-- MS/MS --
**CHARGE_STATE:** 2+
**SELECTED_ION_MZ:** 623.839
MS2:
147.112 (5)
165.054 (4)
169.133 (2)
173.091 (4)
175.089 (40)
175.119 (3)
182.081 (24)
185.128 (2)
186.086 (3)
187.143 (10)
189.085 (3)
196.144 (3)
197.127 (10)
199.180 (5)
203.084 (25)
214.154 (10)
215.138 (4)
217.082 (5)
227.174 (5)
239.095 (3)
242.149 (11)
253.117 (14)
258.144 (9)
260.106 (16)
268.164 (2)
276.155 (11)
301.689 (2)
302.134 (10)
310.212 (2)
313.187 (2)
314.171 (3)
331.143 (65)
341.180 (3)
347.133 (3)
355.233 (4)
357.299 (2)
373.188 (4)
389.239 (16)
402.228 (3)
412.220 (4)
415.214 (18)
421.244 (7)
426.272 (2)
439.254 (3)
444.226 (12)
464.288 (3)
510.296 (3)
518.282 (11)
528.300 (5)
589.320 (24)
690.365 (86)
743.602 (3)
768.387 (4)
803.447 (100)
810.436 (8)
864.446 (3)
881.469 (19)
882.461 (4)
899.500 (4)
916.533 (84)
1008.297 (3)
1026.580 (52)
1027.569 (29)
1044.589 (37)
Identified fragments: 147.112 [y1 +K], 276.155 [y2 +E], 389.239 [y3 +I], 518.282 [y4 +E], 589.320 [y5 +A], 690.365 [y6 +T], 803.447 [y7 +L], 402.228 [y7++], 916.533 [y8 +L], 1044.589 [y9 +Q], 203.084 [b2 +AM], 331.143 [b3 +Q], 444.226 [b4 +L], 258.144 [y2-H2O], 899.500 [y8-NH3], 1026.580 [y9-H2O], 1027.569 [y9-NH3], 175.089 [a2], 173.091 [int. TA], 187.143 [int. LT-CO], 197.127 [int. LT-H2O], 199.180 [int. LL-CO], 214.154 [int. QL-CO], 215.138 [int. LT], 227.174 [int. LL], 242.149 [int. QL], 260.106 [int. MQ], 302.134 [int. TAE], 314.171 [int. AEI], 355.233 [int. QLL], 373.188 [int. MQL]
Top candidate: AMQLLTAEIEK (firm)
Modified residues: none | Formula: C54H95N13O18S | Calculated monoisotopic mass: 1245.6639 Da | Share of listed intensity explained: 80% | Backbone bonds with an ion: 9 of 10 | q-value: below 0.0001 | Organism: Homo sapiens | Observed mass: 1245.663 Da | Order taken from the database: A1-M2

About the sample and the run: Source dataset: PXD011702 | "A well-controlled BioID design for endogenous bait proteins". The sample under study is from Homo sapiens. The protein sample was treated with trypsin for digestion. Data were collected on Q Exactive. The software merged each recognised isotope cluster into one peak at charge 1.